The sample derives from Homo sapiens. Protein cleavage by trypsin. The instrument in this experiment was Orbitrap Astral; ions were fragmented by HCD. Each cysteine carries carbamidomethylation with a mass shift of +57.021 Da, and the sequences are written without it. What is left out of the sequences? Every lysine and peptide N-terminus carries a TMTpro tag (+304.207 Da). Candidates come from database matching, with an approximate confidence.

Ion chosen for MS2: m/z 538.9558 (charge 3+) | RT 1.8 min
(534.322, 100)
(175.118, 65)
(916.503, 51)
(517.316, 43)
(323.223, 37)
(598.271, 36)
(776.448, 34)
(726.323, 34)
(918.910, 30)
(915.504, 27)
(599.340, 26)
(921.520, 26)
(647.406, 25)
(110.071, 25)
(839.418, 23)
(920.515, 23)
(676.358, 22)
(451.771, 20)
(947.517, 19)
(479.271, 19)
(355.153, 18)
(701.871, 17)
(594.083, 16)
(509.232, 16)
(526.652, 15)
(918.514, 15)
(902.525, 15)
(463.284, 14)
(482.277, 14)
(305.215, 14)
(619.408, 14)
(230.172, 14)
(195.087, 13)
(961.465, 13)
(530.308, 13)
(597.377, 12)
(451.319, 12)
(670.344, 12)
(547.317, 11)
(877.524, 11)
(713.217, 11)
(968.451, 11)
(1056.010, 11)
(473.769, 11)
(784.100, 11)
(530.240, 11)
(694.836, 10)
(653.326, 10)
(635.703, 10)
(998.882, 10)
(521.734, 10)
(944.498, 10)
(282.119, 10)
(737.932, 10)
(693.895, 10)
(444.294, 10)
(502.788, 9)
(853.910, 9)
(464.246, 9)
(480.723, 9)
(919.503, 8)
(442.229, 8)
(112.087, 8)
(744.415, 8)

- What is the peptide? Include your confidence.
  GTAIELQGHNDR
Estimated confidence: 0.99
Lower-ranked matches: -

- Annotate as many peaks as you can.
  H immonium at 110.071 | R-NH3 immonium at 112.087 | y1 at 175.118 | whole tag at 305.215 | y6-NH3²⁺ at 355.153 | b2 at 463.284 | b3 at 534.322 | y5 at 598.271 | a4 at 619.408 | b4 at 647.406 | y6 at 726.323 | b5 at 776.448 | y7 at 839.418 | y8 at 968.451

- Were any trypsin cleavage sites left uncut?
  There are none.

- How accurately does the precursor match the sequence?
  Calculated m/z: 538.9555; error: +0.6 ppm.

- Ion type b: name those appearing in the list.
  b2, b3, b4 and b5.